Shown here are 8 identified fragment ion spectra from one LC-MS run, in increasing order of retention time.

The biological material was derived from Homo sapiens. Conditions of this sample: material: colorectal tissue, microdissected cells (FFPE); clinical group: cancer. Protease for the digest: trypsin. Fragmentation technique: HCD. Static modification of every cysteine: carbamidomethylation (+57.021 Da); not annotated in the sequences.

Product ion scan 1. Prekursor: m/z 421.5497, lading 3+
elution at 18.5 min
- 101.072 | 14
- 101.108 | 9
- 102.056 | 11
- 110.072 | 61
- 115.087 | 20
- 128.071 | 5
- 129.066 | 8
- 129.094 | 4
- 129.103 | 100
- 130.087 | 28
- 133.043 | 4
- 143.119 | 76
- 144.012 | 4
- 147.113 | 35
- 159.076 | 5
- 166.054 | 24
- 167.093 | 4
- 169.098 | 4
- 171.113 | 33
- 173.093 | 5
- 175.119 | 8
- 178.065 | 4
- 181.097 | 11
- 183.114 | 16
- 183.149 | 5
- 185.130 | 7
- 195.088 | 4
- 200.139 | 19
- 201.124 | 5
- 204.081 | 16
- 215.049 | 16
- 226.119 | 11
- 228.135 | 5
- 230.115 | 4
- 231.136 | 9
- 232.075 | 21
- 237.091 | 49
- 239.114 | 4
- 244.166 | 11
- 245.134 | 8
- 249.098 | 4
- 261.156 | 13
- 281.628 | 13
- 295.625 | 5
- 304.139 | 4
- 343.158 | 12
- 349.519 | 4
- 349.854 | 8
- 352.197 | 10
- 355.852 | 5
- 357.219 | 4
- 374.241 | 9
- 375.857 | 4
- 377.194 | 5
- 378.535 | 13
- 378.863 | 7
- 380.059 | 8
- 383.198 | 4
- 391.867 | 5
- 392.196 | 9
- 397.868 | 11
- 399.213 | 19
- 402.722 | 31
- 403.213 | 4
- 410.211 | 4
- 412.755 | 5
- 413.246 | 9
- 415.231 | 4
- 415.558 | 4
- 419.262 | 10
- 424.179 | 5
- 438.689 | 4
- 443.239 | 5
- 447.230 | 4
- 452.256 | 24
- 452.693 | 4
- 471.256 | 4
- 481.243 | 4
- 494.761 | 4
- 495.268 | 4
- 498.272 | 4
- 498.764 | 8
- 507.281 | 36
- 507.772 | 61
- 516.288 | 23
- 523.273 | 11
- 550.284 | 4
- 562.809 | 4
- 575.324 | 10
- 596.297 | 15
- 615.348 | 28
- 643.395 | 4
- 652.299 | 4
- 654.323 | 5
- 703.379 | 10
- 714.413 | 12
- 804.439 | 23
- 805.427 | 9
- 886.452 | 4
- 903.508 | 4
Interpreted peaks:
129.103	y1-18
507.772	y9-17(2+)
507.281	y9-18(2+)
147.113	y1
402.722	y7(2+)
130.087	y1-17
452.256	y8(2+)
516.288	y9(2+)
804.439	y7
232.075	b2
200.139	y2-18
204.081	a2
596.297	y10(2+)
101.072	imm. Q
397.868	y10(3+)
575.324	y5
352.197	y6(2+)
703.379	y6
101.108	imm. K
201.124	y2-17
133.043	imm. C(cam)
903.508	y8
Assignment: ACQVTQSRNAK
Assignment confidence: 99%
Intensity explained: 40%

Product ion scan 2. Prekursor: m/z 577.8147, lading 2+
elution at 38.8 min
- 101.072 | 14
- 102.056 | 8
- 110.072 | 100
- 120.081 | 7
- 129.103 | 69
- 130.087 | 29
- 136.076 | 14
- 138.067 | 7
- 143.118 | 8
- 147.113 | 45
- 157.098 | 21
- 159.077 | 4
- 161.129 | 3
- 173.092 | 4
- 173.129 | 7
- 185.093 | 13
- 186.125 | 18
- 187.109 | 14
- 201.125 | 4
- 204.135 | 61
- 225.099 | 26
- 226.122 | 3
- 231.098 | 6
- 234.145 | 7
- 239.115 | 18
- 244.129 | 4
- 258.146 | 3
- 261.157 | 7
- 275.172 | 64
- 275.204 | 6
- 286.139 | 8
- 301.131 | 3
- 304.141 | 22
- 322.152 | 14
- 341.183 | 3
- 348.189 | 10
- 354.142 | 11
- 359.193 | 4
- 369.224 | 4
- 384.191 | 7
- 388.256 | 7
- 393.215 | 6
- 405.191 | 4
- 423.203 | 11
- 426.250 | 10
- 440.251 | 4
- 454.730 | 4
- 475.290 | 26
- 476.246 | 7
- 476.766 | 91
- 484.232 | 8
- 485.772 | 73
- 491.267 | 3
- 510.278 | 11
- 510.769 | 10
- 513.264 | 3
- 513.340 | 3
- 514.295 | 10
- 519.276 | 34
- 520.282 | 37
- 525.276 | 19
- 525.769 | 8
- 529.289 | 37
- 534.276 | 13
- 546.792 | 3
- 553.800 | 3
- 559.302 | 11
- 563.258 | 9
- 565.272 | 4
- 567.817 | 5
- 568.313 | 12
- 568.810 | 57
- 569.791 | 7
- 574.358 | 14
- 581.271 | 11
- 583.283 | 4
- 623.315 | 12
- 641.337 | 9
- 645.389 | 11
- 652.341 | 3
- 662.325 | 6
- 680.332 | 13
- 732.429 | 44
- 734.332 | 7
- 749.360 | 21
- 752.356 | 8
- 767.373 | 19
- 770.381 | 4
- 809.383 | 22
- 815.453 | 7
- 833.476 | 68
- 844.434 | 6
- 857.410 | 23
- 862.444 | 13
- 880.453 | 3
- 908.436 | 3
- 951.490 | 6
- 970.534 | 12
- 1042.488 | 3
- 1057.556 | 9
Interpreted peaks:
110.072	imm. H
476.766	y10-18(2+)
485.772	y10(2+)
129.103	y1-18
833.476	y9
275.172	y3
204.135	y2
568.810	prec-18(2+)
147.113	y1
732.429	y8
529.289	y11(2+)
520.282	y11-18(2+)
130.087	y1-17
475.290	y5
225.099	internal SH
304.141	b3-18
157.098	a2
749.360	b8-18
767.373	b8
186.125	y2-18
239.115	internal HT
574.358	y6
187.109	y2-17
322.152	b3
680.332	b7
185.093	b2
862.444	b9-18
970.534	y10
423.203	b4
645.389	y7
581.271	b6
563.258	b6-18
1057.556	y11
476.246	b10(2+)
388.256	y4
815.453	y9-18
173.129	internal SI-28
384.191	b8(2+)
662.325	b7-18
951.490	b10
201.125	internal SI
359.193	internal TSAV
405.191	b4-18
159.077	internal SA
258.146	y3-17
880.453	b9
652.341	a7
Assignment: PSHTSAVSIAGK
Assignment confidence: 99%
Intensity explained: 73%
Likely co-fragmented peptide: LGQSESQGPPR (2+, m/z 578.29): y3 369.224, y4 426.250, y6 641.337, y7 770.381, y8 857.410, y10 1042.488

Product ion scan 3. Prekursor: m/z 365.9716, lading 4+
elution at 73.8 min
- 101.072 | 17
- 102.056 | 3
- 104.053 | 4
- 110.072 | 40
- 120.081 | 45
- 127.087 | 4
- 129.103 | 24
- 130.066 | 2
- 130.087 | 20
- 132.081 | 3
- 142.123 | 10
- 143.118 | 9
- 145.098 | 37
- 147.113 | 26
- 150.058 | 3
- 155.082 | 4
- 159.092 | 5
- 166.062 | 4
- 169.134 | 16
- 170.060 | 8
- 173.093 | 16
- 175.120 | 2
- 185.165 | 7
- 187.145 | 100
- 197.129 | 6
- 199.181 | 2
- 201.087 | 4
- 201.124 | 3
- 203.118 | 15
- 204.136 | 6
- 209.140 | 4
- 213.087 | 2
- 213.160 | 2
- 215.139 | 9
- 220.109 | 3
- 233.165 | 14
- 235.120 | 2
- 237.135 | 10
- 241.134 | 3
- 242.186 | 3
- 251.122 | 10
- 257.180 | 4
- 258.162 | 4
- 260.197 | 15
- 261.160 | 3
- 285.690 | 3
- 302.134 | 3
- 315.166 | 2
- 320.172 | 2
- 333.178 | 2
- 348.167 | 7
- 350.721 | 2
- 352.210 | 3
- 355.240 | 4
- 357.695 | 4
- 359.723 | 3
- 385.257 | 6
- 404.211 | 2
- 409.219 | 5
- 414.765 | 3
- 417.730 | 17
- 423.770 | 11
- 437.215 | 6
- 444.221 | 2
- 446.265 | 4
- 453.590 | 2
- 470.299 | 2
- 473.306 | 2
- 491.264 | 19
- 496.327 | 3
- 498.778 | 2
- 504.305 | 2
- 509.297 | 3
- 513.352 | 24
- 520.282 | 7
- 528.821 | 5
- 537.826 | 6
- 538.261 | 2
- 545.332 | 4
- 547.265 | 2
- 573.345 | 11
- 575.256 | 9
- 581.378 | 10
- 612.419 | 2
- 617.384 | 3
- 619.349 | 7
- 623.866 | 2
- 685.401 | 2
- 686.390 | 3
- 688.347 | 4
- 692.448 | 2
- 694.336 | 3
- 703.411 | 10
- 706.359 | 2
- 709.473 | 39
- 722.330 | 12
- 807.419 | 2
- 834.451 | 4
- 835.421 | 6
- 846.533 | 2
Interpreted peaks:
187.145	a2
110.072	imm. H
709.473	y6
147.113	y1
129.103	y1-18
513.352	y4
130.087	y1-17
423.770	y7(2+)
573.345	y10(2+)
215.139	b2
537.826	y9(2+)
197.129	b2-18
437.215	internal AEVH
528.821	y9-18(2+)
257.180	y4(2+)
355.240	y6(2+)
496.327	y4-17
102.056	imm. E
302.134	internal TAE
612.419	y5
473.306	y8(2+)
846.533	y7
692.448	y6-17
623.866	y11(2+)
Assignment: TITAEVHPVPLRK
Assignment confidence: 95%
Intensity explained: 42%

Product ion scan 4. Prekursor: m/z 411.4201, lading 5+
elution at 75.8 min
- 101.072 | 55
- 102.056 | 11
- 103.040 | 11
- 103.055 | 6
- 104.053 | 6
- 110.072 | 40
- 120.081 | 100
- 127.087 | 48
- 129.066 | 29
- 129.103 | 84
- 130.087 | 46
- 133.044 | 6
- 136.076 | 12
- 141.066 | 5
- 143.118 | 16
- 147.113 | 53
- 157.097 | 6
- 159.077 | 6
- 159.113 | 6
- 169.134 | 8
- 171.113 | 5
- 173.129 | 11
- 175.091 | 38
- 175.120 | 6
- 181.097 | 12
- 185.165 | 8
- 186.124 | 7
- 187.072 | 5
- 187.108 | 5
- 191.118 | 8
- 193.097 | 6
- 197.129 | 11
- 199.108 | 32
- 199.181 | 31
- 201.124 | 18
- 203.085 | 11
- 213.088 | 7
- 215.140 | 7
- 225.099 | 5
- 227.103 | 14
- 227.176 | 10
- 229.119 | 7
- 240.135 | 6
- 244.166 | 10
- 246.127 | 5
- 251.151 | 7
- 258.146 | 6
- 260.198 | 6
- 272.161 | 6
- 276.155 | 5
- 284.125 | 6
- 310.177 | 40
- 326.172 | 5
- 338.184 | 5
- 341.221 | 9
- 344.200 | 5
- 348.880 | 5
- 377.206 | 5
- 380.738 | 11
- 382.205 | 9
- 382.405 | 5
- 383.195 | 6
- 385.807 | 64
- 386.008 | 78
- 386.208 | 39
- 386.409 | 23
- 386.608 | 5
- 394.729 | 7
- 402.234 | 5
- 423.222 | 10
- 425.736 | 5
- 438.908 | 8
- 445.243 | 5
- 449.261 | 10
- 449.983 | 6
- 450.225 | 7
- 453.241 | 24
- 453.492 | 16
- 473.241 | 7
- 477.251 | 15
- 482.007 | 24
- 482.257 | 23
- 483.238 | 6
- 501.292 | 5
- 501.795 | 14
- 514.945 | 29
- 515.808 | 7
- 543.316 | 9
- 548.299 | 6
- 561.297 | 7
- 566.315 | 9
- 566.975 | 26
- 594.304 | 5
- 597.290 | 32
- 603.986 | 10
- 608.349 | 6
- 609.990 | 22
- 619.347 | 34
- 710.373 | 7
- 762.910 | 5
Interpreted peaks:
129.103	y1-18
386.008	y17(5+) iso1
385.807	y17(5+)
101.072	a2
147.113	y1
130.087	y1-17
110.072	imm. H
386.208	y17(5+) iso2
129.066	b2
514.945	y13(3+)
566.975	y15(3+)
386.409	y17(5+) iso3
609.990	y16(3+)
477.251	y12(3+)
102.056	imm. E
380.738	y7(2+)
438.908	y11(3+)
383.195	internal PEGV
133.044	imm. C(cam)
284.125	internal PEG
762.910	y13-18(2+)
Assignment: GAPEGVIDRCTHIRVGSTK
Assignment confidence: 99%
Intensity explained: 41%

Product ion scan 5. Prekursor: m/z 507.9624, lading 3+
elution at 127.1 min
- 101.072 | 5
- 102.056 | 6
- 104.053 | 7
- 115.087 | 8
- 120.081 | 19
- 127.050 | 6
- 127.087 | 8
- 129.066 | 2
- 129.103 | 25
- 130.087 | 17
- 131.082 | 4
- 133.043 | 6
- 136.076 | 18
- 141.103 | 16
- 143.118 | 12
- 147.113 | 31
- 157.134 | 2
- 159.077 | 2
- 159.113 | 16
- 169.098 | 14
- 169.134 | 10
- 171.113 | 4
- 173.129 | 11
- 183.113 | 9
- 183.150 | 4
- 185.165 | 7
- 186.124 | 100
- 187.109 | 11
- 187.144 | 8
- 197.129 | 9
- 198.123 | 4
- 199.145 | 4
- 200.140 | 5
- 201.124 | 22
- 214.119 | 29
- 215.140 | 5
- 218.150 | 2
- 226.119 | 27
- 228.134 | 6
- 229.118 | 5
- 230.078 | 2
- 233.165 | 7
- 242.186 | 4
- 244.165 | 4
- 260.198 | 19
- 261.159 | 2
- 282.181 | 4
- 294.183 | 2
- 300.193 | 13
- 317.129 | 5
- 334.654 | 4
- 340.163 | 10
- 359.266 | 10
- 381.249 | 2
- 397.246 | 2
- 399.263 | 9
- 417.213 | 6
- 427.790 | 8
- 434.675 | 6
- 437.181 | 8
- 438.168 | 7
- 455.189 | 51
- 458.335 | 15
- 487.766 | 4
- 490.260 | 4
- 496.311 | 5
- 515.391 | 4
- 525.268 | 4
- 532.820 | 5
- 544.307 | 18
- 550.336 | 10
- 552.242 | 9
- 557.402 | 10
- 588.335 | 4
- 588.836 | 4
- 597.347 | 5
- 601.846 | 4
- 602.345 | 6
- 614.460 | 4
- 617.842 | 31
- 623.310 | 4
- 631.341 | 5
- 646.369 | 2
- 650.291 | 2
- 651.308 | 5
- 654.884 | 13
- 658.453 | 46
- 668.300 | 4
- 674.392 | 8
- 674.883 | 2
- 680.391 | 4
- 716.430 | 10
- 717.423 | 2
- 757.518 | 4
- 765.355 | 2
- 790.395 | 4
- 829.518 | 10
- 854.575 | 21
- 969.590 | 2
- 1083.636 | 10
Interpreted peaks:
186.124	a2
455.189	internal PQND
658.453	y6
147.113	y1
214.119	b2
129.103	y1-18
854.575	y8
260.198	y2
130.087	y1-17
458.335	y4
654.884	y12(2+)
300.193	internal VTV
359.266	y3
340.163	internal PQN
1083.636	y10
557.402	y5
399.263	internal VTVV
552.242	internal PQNDP
427.790	y8(2+)
101.072	imm. Q
597.347	y11-18(2+)
651.308	internal PQNDPV
496.311	internal PVTVV
242.186	y2-18
282.181	internal VTV-18
757.518	y7
668.300	b6
397.246	internal PVTV
646.369	y12-17(2+)
765.355	b7
650.291	b6-18
Assignment: NVPQNDPVTVVVLK
Assignment confidence: 99%
Intensity explained: 49%

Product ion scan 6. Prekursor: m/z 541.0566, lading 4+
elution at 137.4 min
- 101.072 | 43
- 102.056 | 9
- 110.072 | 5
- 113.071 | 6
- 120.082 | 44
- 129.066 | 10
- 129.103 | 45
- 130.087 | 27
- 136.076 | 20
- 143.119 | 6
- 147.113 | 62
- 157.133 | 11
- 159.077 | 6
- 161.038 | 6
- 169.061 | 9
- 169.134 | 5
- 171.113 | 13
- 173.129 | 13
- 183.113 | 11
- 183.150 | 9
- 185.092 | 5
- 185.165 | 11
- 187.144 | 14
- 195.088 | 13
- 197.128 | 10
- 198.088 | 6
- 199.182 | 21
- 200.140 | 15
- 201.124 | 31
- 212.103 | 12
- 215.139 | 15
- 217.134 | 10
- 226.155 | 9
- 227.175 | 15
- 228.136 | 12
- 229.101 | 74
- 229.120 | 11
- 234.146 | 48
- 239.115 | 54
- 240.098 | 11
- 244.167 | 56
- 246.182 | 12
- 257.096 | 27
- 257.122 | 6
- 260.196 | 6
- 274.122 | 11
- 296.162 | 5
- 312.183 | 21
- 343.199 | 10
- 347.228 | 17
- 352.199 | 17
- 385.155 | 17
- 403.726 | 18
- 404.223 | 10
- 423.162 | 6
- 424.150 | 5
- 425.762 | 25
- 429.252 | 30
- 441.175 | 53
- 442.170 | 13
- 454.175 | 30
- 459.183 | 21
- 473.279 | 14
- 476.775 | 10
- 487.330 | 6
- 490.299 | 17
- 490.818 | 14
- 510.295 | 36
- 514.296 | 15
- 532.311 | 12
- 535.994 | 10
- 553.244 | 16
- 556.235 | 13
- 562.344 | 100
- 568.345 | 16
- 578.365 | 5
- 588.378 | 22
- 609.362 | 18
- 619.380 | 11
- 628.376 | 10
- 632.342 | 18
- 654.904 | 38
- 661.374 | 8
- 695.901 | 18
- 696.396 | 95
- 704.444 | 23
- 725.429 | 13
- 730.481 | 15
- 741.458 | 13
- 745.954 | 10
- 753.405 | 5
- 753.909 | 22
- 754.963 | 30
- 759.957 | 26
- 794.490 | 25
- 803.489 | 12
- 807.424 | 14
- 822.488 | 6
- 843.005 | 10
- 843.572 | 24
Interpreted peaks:
147.113	y1
244.167	y4(2+)
239.115	b3-18
441.175	b5-18
129.103	y1-18
101.072	a1
654.904	y12(2+)
754.963	y14(2+)
130.087	y1-17
794.490	y15-18(2+)
704.444	y13(2+)
588.378	y5
459.183	b5
568.345	y16(3+)
556.235	b6
803.489	y15(2+)
246.182	y2
619.380	y11(2+)
240.098	b3-17
535.994	y15(3+)
843.005	y16-18(2+)
343.199	internal TLQ
745.954	y14-18(2+)
169.061	b2-17
487.330	y4
257.122	b3
296.162	internal PPT
Assignment: QGASDPPTVASRLPPVTLQVK
Assignment confidence: 99%
Intensity explained: 33%

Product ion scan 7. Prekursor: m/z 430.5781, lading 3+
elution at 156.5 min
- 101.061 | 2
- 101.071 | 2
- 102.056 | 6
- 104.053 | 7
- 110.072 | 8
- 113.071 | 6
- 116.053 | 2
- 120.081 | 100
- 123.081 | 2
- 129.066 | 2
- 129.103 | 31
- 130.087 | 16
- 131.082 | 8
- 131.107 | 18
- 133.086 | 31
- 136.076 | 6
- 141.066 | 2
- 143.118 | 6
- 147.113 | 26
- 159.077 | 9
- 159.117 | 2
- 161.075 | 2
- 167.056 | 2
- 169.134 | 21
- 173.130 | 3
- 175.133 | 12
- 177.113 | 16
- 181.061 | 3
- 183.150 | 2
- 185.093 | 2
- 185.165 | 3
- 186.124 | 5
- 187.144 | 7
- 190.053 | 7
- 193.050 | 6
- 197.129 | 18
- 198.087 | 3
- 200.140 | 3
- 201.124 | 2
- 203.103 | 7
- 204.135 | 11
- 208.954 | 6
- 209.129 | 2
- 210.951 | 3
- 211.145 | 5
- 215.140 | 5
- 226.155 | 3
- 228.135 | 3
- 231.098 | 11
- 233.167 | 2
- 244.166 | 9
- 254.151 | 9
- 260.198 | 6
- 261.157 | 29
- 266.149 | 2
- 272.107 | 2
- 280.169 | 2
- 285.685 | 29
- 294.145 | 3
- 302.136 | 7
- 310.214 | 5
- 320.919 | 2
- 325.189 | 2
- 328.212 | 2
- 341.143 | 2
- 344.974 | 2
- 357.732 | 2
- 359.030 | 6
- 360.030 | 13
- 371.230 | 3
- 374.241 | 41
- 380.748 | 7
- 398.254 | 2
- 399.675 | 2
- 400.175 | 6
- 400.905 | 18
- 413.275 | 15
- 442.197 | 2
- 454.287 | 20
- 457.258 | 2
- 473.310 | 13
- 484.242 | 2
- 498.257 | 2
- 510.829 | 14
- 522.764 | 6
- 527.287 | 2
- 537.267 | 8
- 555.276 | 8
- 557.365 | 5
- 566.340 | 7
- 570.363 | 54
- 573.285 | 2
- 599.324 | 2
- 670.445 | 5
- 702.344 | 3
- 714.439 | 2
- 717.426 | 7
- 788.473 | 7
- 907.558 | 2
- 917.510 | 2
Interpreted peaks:
120.081	imm. F
570.363	y6
374.241	y4
129.103	y1-18
261.157	y3
285.685	y6(2+)
147.113	y1
169.134	internal PV-28
197.129	internal PV
130.087	y1-17
473.310	y5
231.098	internal TE
204.135	y2
159.077	b2
244.166	a3
254.151	b3-18
555.276	b6-18
131.082	y3(2+)
717.426	y7
203.103	internal TE-28
302.136	internal TEA
187.144	internal TL-28
788.473	y8
102.056	imm. E
186.124	y2-18
310.214	internal PVL
215.140	internal TL
702.344	b7-18
228.135	internal LGG
917.510	y9
573.285	b6
484.242	b5-18
141.066	b2-18
Assignment: GTLTEAFPVLGGK
Assignment confidence: 99%
Intensity explained: 59%

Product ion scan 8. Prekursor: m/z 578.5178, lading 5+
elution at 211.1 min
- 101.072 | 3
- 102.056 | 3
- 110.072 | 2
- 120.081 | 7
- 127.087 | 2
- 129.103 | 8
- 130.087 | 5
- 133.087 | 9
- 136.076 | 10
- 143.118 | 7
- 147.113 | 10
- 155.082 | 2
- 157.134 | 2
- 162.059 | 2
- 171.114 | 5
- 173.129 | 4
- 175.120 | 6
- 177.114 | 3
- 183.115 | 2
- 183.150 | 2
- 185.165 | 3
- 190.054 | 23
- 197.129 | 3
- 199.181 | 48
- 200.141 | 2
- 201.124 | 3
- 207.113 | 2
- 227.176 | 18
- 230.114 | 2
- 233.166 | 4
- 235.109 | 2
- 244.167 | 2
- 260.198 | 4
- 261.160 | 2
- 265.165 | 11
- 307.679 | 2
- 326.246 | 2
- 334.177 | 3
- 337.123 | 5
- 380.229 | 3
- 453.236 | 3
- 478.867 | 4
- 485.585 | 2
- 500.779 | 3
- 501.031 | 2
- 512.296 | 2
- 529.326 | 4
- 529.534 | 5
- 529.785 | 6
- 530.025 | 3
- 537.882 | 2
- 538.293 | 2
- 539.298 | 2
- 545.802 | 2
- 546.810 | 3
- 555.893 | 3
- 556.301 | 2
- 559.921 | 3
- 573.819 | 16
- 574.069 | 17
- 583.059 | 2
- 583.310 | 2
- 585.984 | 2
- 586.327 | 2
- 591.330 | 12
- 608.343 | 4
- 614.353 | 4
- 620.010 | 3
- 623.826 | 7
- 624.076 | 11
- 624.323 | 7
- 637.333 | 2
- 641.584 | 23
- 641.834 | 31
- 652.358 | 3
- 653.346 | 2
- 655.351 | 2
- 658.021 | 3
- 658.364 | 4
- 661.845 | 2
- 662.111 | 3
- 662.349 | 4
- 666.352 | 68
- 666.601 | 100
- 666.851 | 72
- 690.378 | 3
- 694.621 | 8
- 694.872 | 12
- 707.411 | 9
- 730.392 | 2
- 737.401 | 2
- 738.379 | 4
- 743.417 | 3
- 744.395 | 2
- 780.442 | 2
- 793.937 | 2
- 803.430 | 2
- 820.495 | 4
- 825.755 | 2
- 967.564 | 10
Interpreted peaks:
199.181	a2
227.176	b2
591.330	y16(3+)
265.165	y4(2+)
136.076	imm. Y
175.120	y1
658.364	y5
529.326	y4
102.056	imm. E
177.114	y4(3+)
658.021	b18(3+)
637.333	b11(2+)
512.296	y4-17
730.392	y14(2+)
556.301	y10(2+)
326.246	b3
539.298	y15(3+)
653.346	y12(2+)
744.395	b21(3+)
Assignment: LIVAYVDDLDRRGPPPPPTASEPTRR
Assignment confidence: 90%
Intensity explained: 18%